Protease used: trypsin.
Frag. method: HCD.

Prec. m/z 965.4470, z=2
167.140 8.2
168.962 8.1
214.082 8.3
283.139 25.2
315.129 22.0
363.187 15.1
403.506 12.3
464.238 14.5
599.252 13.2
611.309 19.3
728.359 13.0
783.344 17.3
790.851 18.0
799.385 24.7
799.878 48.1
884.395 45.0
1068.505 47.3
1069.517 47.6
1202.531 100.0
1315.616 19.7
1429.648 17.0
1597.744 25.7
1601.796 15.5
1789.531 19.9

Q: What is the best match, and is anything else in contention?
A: SGSTPANLGNFTGDFTSEK
Posterior probability: 99%

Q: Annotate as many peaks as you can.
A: 214.082 -> b3-H2O | 283.139 -> int(PAN) | 315.129 -> b4-H2O | 363.187 -> y3 | 464.238 -> y4 | 611.309 -> y5 | 728.359 -> b8 | 783.344 -> y7 | 790.851 -> y15-NH3 2+ | 799.385 -> y15 2+ | 884.395 -> y8 | 1202.531 -> y11 | 1315.616 -> y12 | 1429.648 -> y13 | 1597.744 -> y15

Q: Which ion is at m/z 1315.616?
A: The ion at m/z 1315.616 is y12, corresponding to the last 12 residues (LGNFTGDFTSEK), charge 1+.

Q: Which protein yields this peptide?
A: Amine oxidase, flavin-containing (Bd2540, Q6MK71, Bdellovibrio bacteriovorus), residues 369 to 387.